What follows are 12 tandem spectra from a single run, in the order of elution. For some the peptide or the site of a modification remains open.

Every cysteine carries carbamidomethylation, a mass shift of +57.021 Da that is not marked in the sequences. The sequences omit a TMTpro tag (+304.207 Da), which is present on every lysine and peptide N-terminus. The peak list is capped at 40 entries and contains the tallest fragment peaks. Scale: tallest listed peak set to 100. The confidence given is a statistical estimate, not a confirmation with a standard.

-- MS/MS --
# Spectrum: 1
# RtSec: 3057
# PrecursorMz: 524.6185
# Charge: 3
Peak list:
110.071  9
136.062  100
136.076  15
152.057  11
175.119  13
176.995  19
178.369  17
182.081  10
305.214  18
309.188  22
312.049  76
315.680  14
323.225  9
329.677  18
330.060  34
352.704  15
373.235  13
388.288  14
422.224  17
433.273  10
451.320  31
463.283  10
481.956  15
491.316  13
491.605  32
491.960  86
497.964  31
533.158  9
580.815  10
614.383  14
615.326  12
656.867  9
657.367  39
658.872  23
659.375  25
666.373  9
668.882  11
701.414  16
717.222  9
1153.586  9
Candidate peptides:
- RSS(+79.97)GVSYK	medium, 65%
- RS(+79.97)SGVSYK	very low, 35%
Same sequence; the site is what is uncertain.
Organism: Mus musculus
Peak identities, assuming the first:
491.960 → precursor-H3PO4(3+)
451.320 → y(1)
309.188 → b(3)-H3PO4(2+)
305.214 → tag ion
701.414 → y(3)
136.076 → Y immonium
614.383 → y(2)

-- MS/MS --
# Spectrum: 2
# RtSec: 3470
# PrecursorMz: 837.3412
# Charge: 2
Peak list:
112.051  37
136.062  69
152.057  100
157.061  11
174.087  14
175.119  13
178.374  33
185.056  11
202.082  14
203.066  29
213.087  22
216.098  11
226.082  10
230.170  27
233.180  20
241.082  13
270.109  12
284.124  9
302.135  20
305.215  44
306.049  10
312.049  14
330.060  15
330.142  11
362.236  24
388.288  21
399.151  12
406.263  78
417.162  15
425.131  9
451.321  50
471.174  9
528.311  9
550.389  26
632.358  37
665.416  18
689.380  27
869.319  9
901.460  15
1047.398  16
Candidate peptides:
- TPEGPDEEDVS(+79.97)D	high, 99%
Calculated monoisotopic mass: 1672.6678 Da
Error: +0.1 ppm
Organism: Mus musculus
Peak identities:
406.263 → b(1)
305.215 → tag ion
632.358 → b(3)
203.066 → y(2)-H3PO4
689.380 → b(4)
302.135 → y(3)-H3PO4
417.162 → y(4)-H3PO4
901.460 → b(6)
399.151 → internal-EGPD
270.109 → internal-GPD
471.174 → internal-PDEE
284.124 → internal-PEG

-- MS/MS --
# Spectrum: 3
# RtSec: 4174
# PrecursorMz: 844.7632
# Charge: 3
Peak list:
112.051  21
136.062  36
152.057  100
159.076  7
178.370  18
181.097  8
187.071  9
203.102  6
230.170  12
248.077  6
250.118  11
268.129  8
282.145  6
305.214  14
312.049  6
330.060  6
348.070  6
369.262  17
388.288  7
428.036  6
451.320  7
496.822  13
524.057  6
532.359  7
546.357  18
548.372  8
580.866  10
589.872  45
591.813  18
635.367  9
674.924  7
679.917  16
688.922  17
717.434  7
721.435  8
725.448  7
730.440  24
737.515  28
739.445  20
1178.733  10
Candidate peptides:
- KPASVSPTTPTS(+79.97)PTEGEAS	low, 55%
- KPASVSPTT(+79.97)PTSPTEGEAS	very low, 15%
- KPASVSPTTPTSPT(+79.97)EGEAS	very low, 5%
- KPASVSPTTPT(+79.97)SPTEGEAS	very low, 5%
Same sequence; the site is what is uncertain.
Organism: Mus musculus
Peak identities, assuming the first:
589.872 → b(6)(2+)
737.515 → b(1)
730.440 → b(9)-H2O(2+)
739.445 → b(9)(2+)
546.357 → b(5)(2+)
369.262 → b(1)(2+)
688.922 → b(8)(2+)
679.917 → b(8)-H2O(2+)
305.214 → tag ion
496.822 → b(4)(2+)
1178.733 → b(6)
580.866 → b(6)-H2O(2+)
159.076 → y(2)-H2O

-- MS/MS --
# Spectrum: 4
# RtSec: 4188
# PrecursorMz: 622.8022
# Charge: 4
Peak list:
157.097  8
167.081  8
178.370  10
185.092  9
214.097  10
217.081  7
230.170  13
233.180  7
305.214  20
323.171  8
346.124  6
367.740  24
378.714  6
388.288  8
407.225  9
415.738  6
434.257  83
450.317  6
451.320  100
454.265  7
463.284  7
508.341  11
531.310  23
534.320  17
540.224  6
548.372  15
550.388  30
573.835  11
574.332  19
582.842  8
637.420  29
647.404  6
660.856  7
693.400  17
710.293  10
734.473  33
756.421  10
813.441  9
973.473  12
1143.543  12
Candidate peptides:
- EPPQGCST(+79.97)PASEEPSVK	low, 50%
- EPPQGCSTPAS(+79.97)EEPSVK	very low, 25%
- EPPQGCS(+79.97)TPASEEPSVK	very low, 20%
Same sequence; the site is what is uncertain.
Peak identities, assuming the first:
451.320 → y(1)
434.257 → b(1)
734.473 → y(4)
550.388 → y(2)
637.420 → y(3)
367.740 → y(4)(2+)
531.310 → b(2)
305.214 → tag ion
973.473 → b(6)
1143.543 → b(8)-H3PO4
756.421 → b(4)
813.441 → b(5)
185.092 → internal-PS
323.171 → internal-PPQ
157.097 → internal-PS-CO
167.081 → internal-PS-H2O
217.081 → internal-SE
346.124 → internal-SEE
540.224 → internal-PPQGC

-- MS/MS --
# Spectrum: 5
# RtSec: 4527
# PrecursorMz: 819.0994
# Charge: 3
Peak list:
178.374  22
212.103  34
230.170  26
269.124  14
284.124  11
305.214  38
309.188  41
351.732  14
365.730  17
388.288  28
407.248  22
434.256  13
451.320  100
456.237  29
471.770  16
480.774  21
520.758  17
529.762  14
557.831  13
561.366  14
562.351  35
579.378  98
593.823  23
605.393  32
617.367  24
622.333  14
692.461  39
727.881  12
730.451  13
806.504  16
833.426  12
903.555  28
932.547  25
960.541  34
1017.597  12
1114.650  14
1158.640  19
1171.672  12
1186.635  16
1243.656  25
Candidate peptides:
- RSS(+79.97)ITEPEGPGGPNIQK	medium, 75%
- RS(+79.97)SITEPEGPGGPNIQK	very low, 20%
Same sequence; the site is what is uncertain.
Organism: Mus musculus
Peak identities, assuming the first:
451.320 → y(1)
579.378 → y(2)
309.188 → b(3)-H3PO4(2+)
692.461 → y(3)
305.214 → tag ion
562.351 → y(2)-NH3
212.103 → internal-PN
960.541 → b(6)-H3PO4
456.237 → b(5)-H2O(2+)
903.555 → y(5)
1243.656 → b(9)-H3PO4
617.367 → b(3)-H3PO4
593.823 → b(8)-H3PO4(2+)
480.774 → b(6)-H3PO4(2+)
520.758 → b(6)-H2O(2+)
365.730 → b(4)-H3PO4(2+)
1186.635 → b(8)-H3PO4
806.504 → y(4)
269.124 → internal-GPN
561.366 → y(2)-H2O
622.333 → b(9)-H3PO4(2+)
1114.650 → y(8)
529.762 → b(6)(2+)
557.831 → y(8)(2+)
730.451 → b(4)-H3PO4
727.881 → b(12)-H3PO4(2+)
833.426 → b(14)-H3PO4(2+)
1017.597 → y(7)
1171.672 → y(9)
284.124 → internal-PEG

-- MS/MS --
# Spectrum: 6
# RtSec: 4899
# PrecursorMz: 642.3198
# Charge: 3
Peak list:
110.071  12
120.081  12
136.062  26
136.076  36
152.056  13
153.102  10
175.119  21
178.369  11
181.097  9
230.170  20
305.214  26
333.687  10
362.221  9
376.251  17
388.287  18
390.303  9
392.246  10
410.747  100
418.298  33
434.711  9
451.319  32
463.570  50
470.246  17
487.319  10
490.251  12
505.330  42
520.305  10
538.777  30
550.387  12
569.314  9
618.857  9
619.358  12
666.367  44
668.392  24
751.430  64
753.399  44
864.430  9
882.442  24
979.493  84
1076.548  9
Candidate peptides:
- ISYT(+79.97)PPESPVASHR	high, 99%
Calculated monoisotopic mass: 1923.9416 Da
Error: -2.1 ppm
Organism: Mus musculus
Peak identities:
979.493 → y(9)
751.430 → b(4)-H3PO4
666.367 → y(6)
753.399 → y(7)
505.330 → b(2)
136.076 → Y immonium
418.298 → b(1)
538.777 → y(10)(2+)
305.214 → tag ion
668.392 → b(3)
882.442 → y(8)
175.119 → y(1)
470.246 → y(4)
110.071 → H immonium
490.251 → y(9)(2+)
333.687 → y(6)(2+)
487.319 → b(2)-H2O
864.430 → y(8)-H2O
569.314 → y(5)
390.303 → a(1)
1076.548 → y(10)

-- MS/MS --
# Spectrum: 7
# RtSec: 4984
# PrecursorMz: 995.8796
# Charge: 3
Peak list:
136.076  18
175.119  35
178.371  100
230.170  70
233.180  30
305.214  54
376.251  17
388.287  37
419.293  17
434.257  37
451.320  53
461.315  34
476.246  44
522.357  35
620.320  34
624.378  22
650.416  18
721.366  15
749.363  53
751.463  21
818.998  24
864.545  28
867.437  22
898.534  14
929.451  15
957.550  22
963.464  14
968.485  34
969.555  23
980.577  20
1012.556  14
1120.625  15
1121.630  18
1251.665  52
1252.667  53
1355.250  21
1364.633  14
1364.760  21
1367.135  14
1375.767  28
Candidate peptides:
- RYPSSISSS(+79.97)PQKDLTQAK	low, 45%
- RYPS(+79.97)SISSSPQKDLTQAK	very low, 15%
- RYPSS(+79.97)ISSSPQKDLTQAK	very low, 10%
- RYPSSIS(+79.97)SSPQKDLTQAK	very low, 10%
Same sequence; the site is what is uncertain.
Peak identities, assuming the first:
305.214 → tag ion
1252.667 → b(9)-H3PO4 isotope
451.320 → y(1)
1251.665 → b(9)-H3PO4
522.357 → y(2)
461.315 → b(1)
864.545 → y(5)
818.998 → y(9)(2+)
624.378 → b(2)
751.463 → y(4)
136.076 → Y immonium
650.416 → y(3)
1012.556 → b(13)-H3PO4(2+)

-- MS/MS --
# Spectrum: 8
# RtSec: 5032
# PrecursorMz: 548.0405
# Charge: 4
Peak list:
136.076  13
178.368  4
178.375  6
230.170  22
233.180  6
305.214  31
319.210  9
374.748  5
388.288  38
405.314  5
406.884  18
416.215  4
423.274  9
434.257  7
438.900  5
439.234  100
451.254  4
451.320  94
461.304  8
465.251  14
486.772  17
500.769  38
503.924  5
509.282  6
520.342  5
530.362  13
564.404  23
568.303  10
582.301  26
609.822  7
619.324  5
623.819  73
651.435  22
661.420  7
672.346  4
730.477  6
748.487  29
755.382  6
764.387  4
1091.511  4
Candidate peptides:
- RPNPCAYT(+79.97)PPSLK	high, 99%
Calculated monoisotopic mass: 2188.1361 Da
Error: -1.5 ppm
Organism: Mus musculus
Peak identities:
451.320 → y(1)
623.819 → b(8)-H3PO4(2+)
500.769 → b(6)(2+)
305.214 → tag ion
748.487 → y(4)
582.301 → b(7)(2+)
564.404 → y(2)
651.435 → y(3)
465.251 → b(5)(2+)
136.076 → Y immonium
423.274 → y(5)(2+)
730.477 → y(4)-H2O
374.748 → y(4)(2+)
672.346 → b(9)-H3PO4(2+)
764.387 → b(11)-H3PO4(2+)

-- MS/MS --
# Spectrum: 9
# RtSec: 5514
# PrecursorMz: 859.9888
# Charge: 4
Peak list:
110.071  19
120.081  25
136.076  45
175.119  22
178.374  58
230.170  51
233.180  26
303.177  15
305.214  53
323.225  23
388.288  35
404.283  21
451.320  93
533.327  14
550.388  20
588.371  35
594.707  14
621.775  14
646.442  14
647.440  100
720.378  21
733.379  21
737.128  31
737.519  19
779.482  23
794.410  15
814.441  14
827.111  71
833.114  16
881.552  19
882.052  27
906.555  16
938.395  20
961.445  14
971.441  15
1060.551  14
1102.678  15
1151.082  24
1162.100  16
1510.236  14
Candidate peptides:
- KSPSGPVKS(+79.97)PPLS(+79.97)PVGTTPVK	medium, 80%
Peak identities:
647.440 → y(3)
451.320 → y(1)
305.214 → tag ion
882.052 → b(9)-H3PO4(2+)
550.388 → y(2)
737.519 → b(1)
906.555 → y(6)
1102.678 → y(8)
794.410 → internal-KS(+79.97)PP
533.327 → b(5)(2+)

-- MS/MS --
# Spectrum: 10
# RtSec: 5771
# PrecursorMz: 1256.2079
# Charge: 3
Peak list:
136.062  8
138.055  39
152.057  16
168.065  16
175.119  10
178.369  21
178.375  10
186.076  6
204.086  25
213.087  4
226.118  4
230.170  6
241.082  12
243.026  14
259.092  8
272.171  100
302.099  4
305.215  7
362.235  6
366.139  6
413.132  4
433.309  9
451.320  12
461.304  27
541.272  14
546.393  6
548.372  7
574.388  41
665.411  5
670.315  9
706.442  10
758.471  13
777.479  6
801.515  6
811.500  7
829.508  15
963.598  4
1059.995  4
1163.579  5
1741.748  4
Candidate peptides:
- GVLPSAPQNQNEGS(+79.97)QSSYEDNS(+79.97)TEIEGPDPR	very low, 10%
- GVLPSAPQNQNEGSQS(+79.97)SYEDNS(+79.97)TEIEGPDPR	very low, 10%
- GVLPSAPQNQNEGSQSS(+79.97)YEDNS(+79.97)TEIEGPDPR	very low, 10%
- GVLPSAPQNQNEGSQSSYEDNS(+79.97)T(+79.97)EIEGPDPR	very low, 5%
Same sequence; the site is what is uncertain.
Peak identities, assuming the first:
272.171 → y(2)
574.388 → b(3)
461.304 → b(2)
829.508 → b(6)
541.272 → y(5)
758.471 → b(5)
175.119 → y(1)
433.309 → a(2)
670.315 → y(6)
811.500 → b(6)-H2O
305.215 → tag ion
362.235 → b(1)
801.515 → a(6)
546.393 → a(3)
213.087 → internal-PD
226.118 → internal-PQ

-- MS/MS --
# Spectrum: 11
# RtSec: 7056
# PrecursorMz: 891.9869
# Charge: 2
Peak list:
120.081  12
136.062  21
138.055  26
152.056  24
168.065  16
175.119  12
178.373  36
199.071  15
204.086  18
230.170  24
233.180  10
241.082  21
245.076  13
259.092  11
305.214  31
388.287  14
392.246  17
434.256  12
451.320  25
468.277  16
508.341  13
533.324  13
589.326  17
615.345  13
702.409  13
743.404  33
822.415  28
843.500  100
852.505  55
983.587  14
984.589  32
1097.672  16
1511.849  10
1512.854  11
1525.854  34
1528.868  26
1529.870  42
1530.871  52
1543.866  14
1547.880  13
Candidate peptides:
- SQS(+79.97)LPTTLLSPVR	fairly high, 90%
Calculated monoisotopic mass: 1781.9613 Da
Error: -1.2 ppm
Organism: Mus musculus
Peak identities:
305.214 → tag ion
392.246 → b(1)
589.326 → b(3)-H3PO4
983.587 → y(9)
702.409 → b(4)-H3PO4
175.119 → y(1)

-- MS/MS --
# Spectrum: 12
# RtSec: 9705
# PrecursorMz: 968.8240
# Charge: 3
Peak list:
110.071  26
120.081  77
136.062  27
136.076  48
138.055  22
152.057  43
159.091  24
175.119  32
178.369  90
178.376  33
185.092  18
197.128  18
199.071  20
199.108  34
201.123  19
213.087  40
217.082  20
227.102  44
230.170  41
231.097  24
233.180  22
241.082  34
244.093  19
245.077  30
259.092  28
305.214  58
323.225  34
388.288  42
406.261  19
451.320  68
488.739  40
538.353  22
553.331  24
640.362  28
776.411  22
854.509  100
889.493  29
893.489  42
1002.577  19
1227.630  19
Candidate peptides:
- TFSS(+79.97)SDTELLVLNGSDPVAEVAIR	low, 40%
- TFSSS(+79.97)DTELLVLNGSDPVAEVAIR	very low, 35%
- TFSSSDT(+79.97)ELLVLNGSDPVAEVAIR	very low, 15%
Same sequence; the site is what is uncertain.
Organism: Mus musculus
Peak identities, assuming the first:
854.509 → y(8)
120.081 → F immonium
305.214 → tag ion
175.119 → y(1)
889.493 → y(17)-NH3(2+)
640.362 → b(3)
553.331 → b(2)
1227.630 → y(12)
406.261 → b(1)

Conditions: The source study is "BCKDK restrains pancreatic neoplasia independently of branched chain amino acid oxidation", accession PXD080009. Material from Mus musculus was analysed. Conditions of this sample: material: pancreas tissue; extract: phosphopeptide enrichment (Fe-NTA). The sample was digested using trypsin. The instrument in this experiment was Orbitrap Fusion Lumos; ions were fragmented by HCD.